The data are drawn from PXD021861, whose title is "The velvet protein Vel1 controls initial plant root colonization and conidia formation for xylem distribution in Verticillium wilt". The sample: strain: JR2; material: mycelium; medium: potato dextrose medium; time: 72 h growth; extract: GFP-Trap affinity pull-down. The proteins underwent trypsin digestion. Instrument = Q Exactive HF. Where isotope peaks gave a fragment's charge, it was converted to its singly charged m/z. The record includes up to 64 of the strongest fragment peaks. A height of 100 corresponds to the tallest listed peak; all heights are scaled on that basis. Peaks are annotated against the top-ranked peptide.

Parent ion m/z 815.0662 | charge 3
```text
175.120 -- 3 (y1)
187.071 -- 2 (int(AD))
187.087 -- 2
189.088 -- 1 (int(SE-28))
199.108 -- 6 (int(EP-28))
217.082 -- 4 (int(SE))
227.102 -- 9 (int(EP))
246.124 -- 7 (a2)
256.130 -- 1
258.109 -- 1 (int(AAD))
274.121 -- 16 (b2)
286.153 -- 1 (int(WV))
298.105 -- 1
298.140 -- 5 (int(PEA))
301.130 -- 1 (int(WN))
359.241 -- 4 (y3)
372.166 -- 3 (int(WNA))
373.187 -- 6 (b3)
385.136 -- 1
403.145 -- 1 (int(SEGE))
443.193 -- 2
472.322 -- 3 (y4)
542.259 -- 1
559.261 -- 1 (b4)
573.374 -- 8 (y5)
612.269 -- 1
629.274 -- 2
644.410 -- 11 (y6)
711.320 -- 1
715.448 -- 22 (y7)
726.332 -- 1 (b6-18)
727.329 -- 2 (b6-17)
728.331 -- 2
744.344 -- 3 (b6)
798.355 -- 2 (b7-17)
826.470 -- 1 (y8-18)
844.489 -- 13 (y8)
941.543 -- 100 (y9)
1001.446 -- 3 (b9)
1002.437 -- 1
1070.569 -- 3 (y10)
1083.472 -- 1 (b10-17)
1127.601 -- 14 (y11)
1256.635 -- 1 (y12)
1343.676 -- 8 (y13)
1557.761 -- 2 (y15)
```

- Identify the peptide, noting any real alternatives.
  SWVWNAAADVSEGEPEAATLAIR
Reliability: 99%

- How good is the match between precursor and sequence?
  Expected m/z 815.0678; deviation -2.0 ppm.

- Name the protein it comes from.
  RanBD1 domain-containing protein (VDGE_09691, A0A444S7I3), residues 926 to 948; it is shared, with other genes numbering 1.

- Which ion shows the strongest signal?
  The peak at m/z 941.543 comes from y9, that is, the last 9 residues (PEAATLAIR), charge 1+.